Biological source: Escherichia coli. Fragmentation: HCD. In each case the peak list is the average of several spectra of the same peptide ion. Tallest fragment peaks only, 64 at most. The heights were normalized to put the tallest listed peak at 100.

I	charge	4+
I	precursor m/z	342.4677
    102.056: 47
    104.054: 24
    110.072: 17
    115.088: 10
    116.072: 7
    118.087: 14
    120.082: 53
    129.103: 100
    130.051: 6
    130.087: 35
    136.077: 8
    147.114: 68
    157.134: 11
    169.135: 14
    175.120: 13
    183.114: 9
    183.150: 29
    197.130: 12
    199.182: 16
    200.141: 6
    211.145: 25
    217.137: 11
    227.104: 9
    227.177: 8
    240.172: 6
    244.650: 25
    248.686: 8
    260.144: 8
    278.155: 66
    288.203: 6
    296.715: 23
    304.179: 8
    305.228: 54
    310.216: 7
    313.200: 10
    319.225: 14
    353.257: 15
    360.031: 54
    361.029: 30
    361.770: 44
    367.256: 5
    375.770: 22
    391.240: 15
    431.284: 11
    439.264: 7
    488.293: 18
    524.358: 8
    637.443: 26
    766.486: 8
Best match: KAKPVLLEPIMK
Estimated probability: 99%
Chemical formula: C64H115N15O15S | Protein's organism: Escherichia coli | Order taken from the database: K1-A2, K3-V5
Ion assignments: E immonium at 102.06; M immonium at 104.05; y1-H2O at 129.10; y1-NH3 at 130.09; y1 at 147.11; b2-NH3 at 183.11; b2 at 200.14; y4++ at 244.65; y2-H2O at 260.14; y2 at 278.16; internal-PVL at 310.22; b6++ at 319.23; b7-NH3++ at 367.26; b7++ at 375.77; y3 at 391.24; b8-H2O++ at 431.28; y4 at 488.29; b5 at 524.36; b6 at 637.44